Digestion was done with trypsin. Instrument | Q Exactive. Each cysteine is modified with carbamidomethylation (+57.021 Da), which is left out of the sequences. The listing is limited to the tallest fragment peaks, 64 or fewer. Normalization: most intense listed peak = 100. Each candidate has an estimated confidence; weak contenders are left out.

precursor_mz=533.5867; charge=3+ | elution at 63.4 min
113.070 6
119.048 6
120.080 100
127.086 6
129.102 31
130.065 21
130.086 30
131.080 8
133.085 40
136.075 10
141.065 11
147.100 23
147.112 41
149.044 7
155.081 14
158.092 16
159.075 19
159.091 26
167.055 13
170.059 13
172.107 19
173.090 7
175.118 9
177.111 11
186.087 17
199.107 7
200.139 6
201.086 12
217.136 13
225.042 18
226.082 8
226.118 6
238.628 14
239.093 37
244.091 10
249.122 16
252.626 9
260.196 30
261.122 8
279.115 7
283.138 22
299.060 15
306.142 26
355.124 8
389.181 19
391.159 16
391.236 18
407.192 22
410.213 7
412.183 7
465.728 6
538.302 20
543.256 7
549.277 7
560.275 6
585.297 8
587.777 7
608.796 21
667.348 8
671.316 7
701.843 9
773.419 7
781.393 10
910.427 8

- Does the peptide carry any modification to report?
  No, nothing to report.

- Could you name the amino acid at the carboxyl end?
  Lysine, K.

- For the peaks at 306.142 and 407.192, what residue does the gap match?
  It works out to 101.050, which fits threonine (T) (residue mass 101.048).

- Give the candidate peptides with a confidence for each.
  TGFTPGQENEFMIK (99%)

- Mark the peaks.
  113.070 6 none
119.048 6 none
120.080 100 immonium F
127.086 6 none
129.102 31 y1-H2O
130.065 21 none
130.086 30 y1-NH3
131.080 8 a2
133.085 40 none
136.075 10 none
141.065 11 b2-H2O
147.100 23 none
147.112 41 y1
149.044 7 none
155.081 14 none
158.092 16 none
159.075 19 b2
159.091 26 none
167.055 13 none
170.059 13 none
172.107 19 none
173.090 7 none
175.118 9 none
177.111 11 none
186.087 17 none
199.107 7 none
200.139 6 none
201.086 12 none
217.136 13 none
225.042 18 none
226.082 8 none
226.118 6 none
238.628 14 none
239.093 37 none
244.091 10 none
249.122 16 none
252.626 9 none
260.196 30 y2
261.122 8 none
279.115 7 none
283.138 22 int(PGQ)
299.060 15 none
306.142 26 b3
355.124 8 none
389.181 19 b4-H2O
391.159 16 int(NEF)
391.236 18 y3
407.192 22 b4
410.213 7 none
412.183 7 int(PGQE)
465.728 6 none
538.302 20 y4
543.256 7 b6-H2O
549.277 7 none
560.275 6 none
585.297 8 none
587.777 7 y10-H2O 2+
608.796 21 none
667.348 8 y5
671.316 7 b7-H2O
701.843 9 none
773.419 7 none
781.393 10 y6
910.427 8 y7

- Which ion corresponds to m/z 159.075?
  m/z 159.075 = b2; the first 2 residues (TG), charge 1+.

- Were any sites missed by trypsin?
  No.